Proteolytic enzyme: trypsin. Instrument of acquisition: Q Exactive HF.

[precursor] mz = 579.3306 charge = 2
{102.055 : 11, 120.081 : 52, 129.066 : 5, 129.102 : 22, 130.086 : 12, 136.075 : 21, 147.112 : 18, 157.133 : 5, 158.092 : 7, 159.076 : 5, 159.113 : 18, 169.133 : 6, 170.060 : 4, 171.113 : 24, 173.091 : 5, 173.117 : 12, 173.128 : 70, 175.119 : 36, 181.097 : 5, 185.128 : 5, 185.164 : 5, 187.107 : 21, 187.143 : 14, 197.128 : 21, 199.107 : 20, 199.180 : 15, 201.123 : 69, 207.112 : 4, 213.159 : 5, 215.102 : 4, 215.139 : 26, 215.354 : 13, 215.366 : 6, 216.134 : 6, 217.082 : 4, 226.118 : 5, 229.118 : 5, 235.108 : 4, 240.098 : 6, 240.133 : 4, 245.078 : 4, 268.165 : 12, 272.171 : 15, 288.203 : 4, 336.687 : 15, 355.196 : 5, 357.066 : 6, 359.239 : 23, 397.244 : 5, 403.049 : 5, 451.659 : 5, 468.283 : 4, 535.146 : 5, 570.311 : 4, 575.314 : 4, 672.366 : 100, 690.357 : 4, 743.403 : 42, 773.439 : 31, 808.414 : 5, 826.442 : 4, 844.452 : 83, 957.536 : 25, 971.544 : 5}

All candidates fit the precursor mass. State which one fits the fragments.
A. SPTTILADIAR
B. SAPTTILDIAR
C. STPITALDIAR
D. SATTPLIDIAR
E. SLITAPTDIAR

Candidate E, SLITAPTDIAR.

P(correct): 99%
Fragment matches:
m/z 157.133: int. IA-CO
m/z 158.092: y1-NH3
m/z 171.113: int. PT-CO
m/z 173.091: int. TA
m/z 173.128: a2
m/z 175.119: y1
m/z 181.097: int. PT-H2O
m/z 185.128: int. IA
m/z 187.143: int. IT-CO
m/z 197.128: int. IT-H2O
m/z 199.107: int. PT
m/z 201.123: b2
m/z 215.139: int. IT
m/z 217.082: int. TD
m/z 229.118: int. DI
m/z 336.687: y6(2+)
m/z 359.239: y3
m/z 397.244: b4-H2O
m/z 468.283: b5-H2O
m/z 575.314: y5
m/z 672.366: y6
m/z 743.403: y7
m/z 826.442: y8-H2O
m/z 844.452: y8
m/z 957.536: y9